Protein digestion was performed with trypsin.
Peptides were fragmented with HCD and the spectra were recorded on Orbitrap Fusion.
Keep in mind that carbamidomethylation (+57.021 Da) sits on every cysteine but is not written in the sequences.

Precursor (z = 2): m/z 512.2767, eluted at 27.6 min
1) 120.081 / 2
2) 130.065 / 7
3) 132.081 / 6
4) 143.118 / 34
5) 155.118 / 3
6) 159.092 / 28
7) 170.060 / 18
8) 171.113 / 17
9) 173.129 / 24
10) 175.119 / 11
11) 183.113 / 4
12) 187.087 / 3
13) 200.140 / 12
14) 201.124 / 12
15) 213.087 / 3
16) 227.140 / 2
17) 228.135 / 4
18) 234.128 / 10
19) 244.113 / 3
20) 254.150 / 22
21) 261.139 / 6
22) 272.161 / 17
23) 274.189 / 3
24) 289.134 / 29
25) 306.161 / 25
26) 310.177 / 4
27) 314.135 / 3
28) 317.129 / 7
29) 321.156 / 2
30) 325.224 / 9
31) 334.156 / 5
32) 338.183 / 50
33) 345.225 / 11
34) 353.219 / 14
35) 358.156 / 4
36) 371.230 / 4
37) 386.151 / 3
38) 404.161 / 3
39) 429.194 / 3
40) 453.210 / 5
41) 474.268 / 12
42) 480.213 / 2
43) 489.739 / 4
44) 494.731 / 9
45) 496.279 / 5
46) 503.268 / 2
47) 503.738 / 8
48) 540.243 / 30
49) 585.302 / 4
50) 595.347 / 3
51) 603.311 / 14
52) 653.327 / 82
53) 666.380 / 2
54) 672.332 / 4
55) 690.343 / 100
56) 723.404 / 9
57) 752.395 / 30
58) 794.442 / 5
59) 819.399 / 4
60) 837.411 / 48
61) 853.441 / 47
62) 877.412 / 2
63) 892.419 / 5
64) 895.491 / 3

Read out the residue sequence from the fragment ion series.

The precursor's neutral mass is 1022.539 Da, given m/z 512.2767 and charge 2+.

Reading from the C-terminal end, the y series starts at water plus a proton (19.018):
y1 175.119: +156.101 = R
y2 338.183: +163.064 = Y
y3 453.210: +115.027 = D
y4 540.243: +87.033 = S
y5 653.327: +113.084 = L/I
y6 752.395: +99.068 = V
y7 853.441: +101.046 = T
From the last y ion up to MH+: 170.11 = a gap that may be A + V, or G + L/I (this step gives no order)

From the N-terminus, the b series, with one proton (1.007) as its origin:
b2 171.113: +170.106 = a gap that may be A + V, or G + L/I (this step gives no order)
b3 272.161: +101.048 = T
b4 371.230: +99.069 = V

Partial sequence: [170.106]TVLSDYR. Mass does not tell L from I, so L stands for either.

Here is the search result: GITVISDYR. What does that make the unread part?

GI weighs 170.106, for the gap of 170.106.
The whole peptide comes to 1022.540 Da, against 1022.539 measured.

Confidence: 0.99
Ions assigned: y1 at 175.119; y2 at 338.183; y3 at 453.210; y4 at 540.243; y5 at 653.327; y6 at 752.395; y7 at 853.441; b2 at 171.113; b3 at 272.161; b4 at 371.230; y2-NH3 at 321.156; b3-H2O at 254.150; b4-H2O at 353.219; a2 at 143.118; precursor-H2O++ at 503.268; int TV-CO at 173.129; int TV-H2O at 183.113; int TV at 201.124
Probably co-isolated: WFSEEAVR, 2+, precursor 512.25. Ions: y2 at 274.189; b2 at 334.156; y3 at 345.225; y4 at 474.268; y5 at 603.311; y6 at 690.343; y7 at 837.411